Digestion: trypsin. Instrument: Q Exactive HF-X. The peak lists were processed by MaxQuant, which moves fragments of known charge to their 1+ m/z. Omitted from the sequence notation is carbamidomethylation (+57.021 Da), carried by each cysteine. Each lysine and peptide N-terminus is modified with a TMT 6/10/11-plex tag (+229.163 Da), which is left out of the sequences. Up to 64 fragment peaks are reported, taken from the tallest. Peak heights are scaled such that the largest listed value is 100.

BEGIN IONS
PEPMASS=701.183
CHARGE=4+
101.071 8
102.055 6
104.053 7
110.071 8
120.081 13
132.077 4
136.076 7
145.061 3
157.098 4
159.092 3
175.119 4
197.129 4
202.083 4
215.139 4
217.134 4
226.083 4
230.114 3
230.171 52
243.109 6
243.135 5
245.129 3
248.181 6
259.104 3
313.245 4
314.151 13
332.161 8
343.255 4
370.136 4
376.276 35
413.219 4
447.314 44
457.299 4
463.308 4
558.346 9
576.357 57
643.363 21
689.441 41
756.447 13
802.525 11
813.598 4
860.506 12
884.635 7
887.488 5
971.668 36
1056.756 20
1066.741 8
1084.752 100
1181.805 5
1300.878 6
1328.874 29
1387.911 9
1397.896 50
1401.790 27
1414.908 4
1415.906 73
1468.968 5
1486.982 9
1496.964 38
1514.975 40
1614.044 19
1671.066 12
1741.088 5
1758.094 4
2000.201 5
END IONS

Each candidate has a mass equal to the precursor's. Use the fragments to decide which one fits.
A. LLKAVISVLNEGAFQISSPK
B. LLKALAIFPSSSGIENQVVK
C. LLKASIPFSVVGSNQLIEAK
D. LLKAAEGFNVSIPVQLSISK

Best fit: C
Count of matched b and y ions: 4 for A, 4 for B, 18 for C and 5 for D.

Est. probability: 99%
Ion assignments: y1 at 376.276; y2 at 447.314; y3 at 576.357; y4 at 689.441; y5 at 802.525; b1 at 343.255; b3 at 813.598; b4 at 884.635; b5 at 971.668; b6 at 1084.752; b7 at 1181.805; b8 at 1328.874; b9 at 1415.906; b10 at 1514.975; b11 at 1614.044; b12 at 1671.066; b13 at 1758.094; b15 at 2000.201; y3-H2O at 558.346; b6-H2O at 1066.741; b9-H2O at 1397.896; b10-H2O at 1496.964; a6 at 1056.756; a8 at 1300.878; a9 at 1387.911; a10 at 1486.982; int GS at 145.061; int VG at 157.098; int SN at 202.083; int IE-CO at 215.139; int PF-CO at 217.134; int NQ at 243.109; int IE at 243.135; int PF at 245.129; int GSN at 259.104; int PFS-H2O at 314.151; int PFS at 332.161; imm(Q) at 101.071; imm(E) at 102.055; imm(F) at 120.081; cleaved tag at 230.171